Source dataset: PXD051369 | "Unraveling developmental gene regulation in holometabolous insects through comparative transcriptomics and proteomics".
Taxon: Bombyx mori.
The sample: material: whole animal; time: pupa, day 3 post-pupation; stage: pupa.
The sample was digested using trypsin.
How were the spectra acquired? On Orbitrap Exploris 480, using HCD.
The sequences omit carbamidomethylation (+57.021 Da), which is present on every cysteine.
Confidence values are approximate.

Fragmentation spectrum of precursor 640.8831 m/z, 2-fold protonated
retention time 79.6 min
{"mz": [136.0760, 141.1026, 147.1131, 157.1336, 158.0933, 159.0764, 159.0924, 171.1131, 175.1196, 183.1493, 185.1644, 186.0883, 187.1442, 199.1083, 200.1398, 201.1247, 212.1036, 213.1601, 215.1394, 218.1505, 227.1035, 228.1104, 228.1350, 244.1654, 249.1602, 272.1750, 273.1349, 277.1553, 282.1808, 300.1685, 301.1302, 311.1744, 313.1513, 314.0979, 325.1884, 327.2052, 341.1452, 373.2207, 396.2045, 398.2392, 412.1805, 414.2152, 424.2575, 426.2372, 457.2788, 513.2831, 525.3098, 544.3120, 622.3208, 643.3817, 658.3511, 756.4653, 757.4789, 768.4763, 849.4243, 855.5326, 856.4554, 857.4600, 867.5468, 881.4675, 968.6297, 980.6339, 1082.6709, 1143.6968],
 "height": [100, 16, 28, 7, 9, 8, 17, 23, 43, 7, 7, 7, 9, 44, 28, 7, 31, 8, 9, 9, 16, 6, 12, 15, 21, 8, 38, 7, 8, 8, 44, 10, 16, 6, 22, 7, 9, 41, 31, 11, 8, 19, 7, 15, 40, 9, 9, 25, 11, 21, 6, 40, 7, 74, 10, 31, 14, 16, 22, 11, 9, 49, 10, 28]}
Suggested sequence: TPNLVIVSPNVK (confidence 0.99)
Mods: none
Calculated monoisotopic mass: 1279.7500 Da
Bond coverage: 8 of 11
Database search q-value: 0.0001
Protein: Inositol-3-phosphate synthase (101745369, A0A8R1WFZ9)
Location: 4-15
Protein's organism: Bombyx mori
Observed mass: 1279.752 Da
Order not fixed by the main ion series: T1-P2, P9-V11
Peak assignments:
| m/z | ion |
|---|---|
| 199.1083 | b2 |
| 756.4653 | y7 |
| 457.2788 | y4 |
| 855.5326 | y8 |
| 147.1131 | y1 |
| 544.3120 | y5 |
| 171.1131 | a2 |
| 325.1884 | internal PNL |
| 643.3817 | y6 |
| 313.1513 | b3 |
| 426.2372 | b4 |
| 398.2392 | a4 |
| 1082.6709 | y10 |
| 311.1744 | internal PNV |
| 525.3098 | b5 |
| 968.6297 | y9 |
| 327.2052 | internal NLV |
| 424.2575 | internal PNLV |